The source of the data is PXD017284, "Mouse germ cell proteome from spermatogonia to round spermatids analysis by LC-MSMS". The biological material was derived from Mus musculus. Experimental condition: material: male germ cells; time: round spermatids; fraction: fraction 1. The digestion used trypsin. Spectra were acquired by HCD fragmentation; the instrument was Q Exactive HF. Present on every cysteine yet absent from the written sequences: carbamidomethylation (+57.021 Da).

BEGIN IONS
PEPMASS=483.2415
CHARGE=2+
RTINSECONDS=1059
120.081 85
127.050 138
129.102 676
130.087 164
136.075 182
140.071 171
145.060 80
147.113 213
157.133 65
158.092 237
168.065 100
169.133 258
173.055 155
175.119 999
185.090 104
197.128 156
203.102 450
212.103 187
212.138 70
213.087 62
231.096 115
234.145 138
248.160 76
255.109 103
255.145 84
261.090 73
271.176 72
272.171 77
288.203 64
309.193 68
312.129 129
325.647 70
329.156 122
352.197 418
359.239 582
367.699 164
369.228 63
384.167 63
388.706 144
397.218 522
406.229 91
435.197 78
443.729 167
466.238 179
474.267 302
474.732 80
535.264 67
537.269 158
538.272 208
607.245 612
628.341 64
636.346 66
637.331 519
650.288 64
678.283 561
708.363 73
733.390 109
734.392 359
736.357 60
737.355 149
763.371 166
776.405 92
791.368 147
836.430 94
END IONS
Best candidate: GDRYDAIR, 99%
Modifications: none | Mass error: -4.3 ppm | Backbone bonds with an ion: 6 of 7 | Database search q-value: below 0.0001 | Taxon: Mus musculus | Residues the ladder does not order: G1-D2
Peak identities: 175.12 [y1] | 288.20 [y2] | 359.24 [y3] | 474.27 [y4] | 637.33 [y5] | 397.22 [y6^2+] | 173.06 [b2] | 329.16 [b3] | 607.25 [b5] | 678.28 [b6] | 791.37 [b7] | 158.09 [y1-NH3] | 271.18 [y2-NH3] | 776.41 [y6-NH3] | 388.71 [y6-NH3^2+] | 312.13 [b3-NH3] | 145.06 [a2] | 650.29 [a6] | 763.37 [a7] | 474.73 [p-NH3^2+] | 435.20 [DRY internal] | 136.08 [immonium Y]